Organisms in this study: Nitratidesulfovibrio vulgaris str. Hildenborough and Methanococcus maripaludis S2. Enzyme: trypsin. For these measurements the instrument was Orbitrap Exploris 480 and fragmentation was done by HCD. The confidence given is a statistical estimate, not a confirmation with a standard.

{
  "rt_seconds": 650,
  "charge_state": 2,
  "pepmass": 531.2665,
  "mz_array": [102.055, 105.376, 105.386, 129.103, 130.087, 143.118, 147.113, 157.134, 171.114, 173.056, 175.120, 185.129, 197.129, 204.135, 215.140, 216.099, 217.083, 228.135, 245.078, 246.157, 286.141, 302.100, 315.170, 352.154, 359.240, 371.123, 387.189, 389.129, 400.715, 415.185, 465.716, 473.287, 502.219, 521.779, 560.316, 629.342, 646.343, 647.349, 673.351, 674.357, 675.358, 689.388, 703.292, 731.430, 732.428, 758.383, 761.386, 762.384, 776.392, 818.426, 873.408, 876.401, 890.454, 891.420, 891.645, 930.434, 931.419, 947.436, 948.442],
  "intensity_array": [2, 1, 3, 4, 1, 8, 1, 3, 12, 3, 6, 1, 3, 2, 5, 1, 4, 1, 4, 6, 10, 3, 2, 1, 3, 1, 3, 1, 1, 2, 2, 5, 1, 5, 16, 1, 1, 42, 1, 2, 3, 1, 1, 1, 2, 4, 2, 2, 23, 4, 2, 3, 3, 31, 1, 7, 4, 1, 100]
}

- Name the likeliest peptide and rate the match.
  IGDESSNIAR
Chance of being right: 0.99

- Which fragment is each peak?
  y9 = 948.442, y6 = 647.349, y8 = 891.420, y7 = 776.392, y5 = 560.316, b2 = 171.114, b3 = 286.141, a2 = 143.118, y9-H2O = 930.434, y2 = 246.157, y1 = 175.120, y4 = 473.287, y7-H2O = 758.383, y9-NH3 = 931.419, DE internal = 245.078, ES internal = 217.083, a4 = 387.189, IA-CO internal = 157.134, GD internal = 173.056, GDE internal = 302.100, y3 = 359.240, immonium E = 102.055, b4 = 415.185, y9-H2O++ = 465.716, y8-H2O = 873.408, y6-H2O++ = 315.170, IA internal = 185.129, y6-H2O = 629.342, b5 = 502.219, NI internal = 228.135, b7 = 703.292, GDES internal = 389.129

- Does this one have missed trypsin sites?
  Missed sites: 0.